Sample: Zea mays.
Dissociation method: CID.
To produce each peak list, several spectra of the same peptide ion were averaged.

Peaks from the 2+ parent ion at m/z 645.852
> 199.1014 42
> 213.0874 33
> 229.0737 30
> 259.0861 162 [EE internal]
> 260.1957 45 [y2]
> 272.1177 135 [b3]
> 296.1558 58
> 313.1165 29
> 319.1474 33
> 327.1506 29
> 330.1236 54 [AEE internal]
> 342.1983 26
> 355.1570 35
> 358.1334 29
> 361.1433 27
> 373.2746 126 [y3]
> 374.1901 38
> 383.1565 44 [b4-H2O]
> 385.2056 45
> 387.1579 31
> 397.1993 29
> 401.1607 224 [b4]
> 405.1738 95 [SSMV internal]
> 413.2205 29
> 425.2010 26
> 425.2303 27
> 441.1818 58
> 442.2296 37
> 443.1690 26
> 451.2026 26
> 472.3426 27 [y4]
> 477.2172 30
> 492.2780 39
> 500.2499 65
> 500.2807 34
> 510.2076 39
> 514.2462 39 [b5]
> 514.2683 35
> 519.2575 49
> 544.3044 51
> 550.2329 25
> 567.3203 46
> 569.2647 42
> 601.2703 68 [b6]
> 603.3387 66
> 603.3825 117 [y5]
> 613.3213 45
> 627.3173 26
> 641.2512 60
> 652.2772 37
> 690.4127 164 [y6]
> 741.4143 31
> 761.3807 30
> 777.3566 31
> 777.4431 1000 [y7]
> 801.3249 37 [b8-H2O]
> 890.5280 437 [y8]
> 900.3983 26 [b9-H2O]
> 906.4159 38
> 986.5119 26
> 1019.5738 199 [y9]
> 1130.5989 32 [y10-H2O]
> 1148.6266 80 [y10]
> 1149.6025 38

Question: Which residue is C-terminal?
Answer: Residue: lysine (K).

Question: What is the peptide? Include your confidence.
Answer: AAEEISSMVLIK - high, 99%

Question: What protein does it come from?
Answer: Heat shock 70 kDa protein (HSP70, P11143), residues 117 to 128.